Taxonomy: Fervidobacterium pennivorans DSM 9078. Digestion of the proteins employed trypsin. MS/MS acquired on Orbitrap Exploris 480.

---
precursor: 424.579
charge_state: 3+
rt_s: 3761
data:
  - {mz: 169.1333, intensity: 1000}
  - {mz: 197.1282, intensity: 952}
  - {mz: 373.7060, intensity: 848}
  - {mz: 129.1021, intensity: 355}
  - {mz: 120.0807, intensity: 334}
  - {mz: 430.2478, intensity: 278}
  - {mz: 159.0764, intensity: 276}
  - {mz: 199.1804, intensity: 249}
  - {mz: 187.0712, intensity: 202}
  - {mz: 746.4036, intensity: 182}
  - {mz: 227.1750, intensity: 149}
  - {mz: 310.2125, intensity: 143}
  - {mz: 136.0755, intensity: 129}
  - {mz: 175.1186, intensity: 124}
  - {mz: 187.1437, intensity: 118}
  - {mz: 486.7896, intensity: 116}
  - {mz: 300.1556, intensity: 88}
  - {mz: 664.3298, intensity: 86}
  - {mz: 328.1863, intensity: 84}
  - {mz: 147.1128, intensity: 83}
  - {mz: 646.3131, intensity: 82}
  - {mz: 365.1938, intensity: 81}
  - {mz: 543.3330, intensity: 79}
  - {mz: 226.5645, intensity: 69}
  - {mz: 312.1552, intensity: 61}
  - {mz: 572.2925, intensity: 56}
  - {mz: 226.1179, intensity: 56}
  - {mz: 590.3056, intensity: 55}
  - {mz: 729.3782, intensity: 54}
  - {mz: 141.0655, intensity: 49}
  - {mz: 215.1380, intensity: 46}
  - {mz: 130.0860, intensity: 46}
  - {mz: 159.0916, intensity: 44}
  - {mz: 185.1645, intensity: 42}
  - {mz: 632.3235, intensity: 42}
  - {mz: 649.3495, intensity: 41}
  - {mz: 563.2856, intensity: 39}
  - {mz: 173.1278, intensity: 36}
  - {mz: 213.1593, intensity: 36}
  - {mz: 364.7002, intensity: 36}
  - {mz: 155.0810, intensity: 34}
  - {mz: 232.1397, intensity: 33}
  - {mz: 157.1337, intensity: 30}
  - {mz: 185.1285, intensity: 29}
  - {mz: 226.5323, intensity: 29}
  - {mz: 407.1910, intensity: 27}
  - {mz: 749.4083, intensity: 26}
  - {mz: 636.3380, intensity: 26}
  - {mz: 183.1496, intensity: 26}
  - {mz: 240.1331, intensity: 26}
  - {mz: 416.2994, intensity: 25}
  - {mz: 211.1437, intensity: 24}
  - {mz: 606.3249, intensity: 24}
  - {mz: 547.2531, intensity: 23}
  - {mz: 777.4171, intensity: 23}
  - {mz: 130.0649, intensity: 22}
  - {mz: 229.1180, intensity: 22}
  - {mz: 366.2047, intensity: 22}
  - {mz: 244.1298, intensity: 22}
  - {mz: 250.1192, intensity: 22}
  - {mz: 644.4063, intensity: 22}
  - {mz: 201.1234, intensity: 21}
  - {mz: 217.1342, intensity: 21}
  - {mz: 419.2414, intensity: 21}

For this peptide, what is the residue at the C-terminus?
Arginine (R)

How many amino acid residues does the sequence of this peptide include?
Number of residues: 12.

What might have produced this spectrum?
DALIIPGGFGRR (very strong, 99%)

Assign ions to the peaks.
Imm-F at 120.0807, a2 at 159.0764, y1 at 175.1186, b2 at 187.0712, b3 at 300.1556, y7-NH3^2 at 365.1938, y7^2 at 373.7060, y8^2 at 430.2478, y9^2 at 486.7896, y10^2 at 543.3330, int(PGGFGR) at 572.2925, y6-NH3 at 632.3235, y6 at 649.3495, y7-NH3 at 729.3782, y7 at 746.4036

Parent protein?
CTP synthase (pyrG, H9UB52), residues 336 to 347.

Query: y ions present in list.
y1, y6, y7, y8, y9 and y10.

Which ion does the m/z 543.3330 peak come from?
The signal at m/z 543.3330 corresponds to y10^2, namely the last 10 residues (LIIPGGFGRR), charge 2+.

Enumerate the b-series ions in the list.
b2 and b3.